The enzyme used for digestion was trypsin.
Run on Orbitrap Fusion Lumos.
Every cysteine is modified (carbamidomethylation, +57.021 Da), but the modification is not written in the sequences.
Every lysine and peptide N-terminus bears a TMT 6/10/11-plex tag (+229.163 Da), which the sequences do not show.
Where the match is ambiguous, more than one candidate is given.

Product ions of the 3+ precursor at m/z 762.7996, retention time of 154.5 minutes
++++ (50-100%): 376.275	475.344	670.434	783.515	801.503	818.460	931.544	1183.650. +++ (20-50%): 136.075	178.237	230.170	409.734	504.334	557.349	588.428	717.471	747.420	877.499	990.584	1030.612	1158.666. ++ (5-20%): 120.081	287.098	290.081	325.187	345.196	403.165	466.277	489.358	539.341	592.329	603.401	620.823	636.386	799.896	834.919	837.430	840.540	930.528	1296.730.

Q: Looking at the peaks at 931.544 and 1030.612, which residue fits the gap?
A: The peaks are 99.068 apart, matching valine (V) with residue mass 99.068.

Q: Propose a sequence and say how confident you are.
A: IFQEALVQITLPTVQK
Reliability: 99%
Alternative assignments: n/a

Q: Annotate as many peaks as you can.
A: 376.275 is y1+; 801.503 is y5+; 931.544 is b6+; 818.460 is b5+; 1030.612 is b7+; 230.170 is whole tag; 504.334 is y2+; 1158.666 is b8+; 747.420 is b4+; 603.401 is y3+; 120.081 is immonium F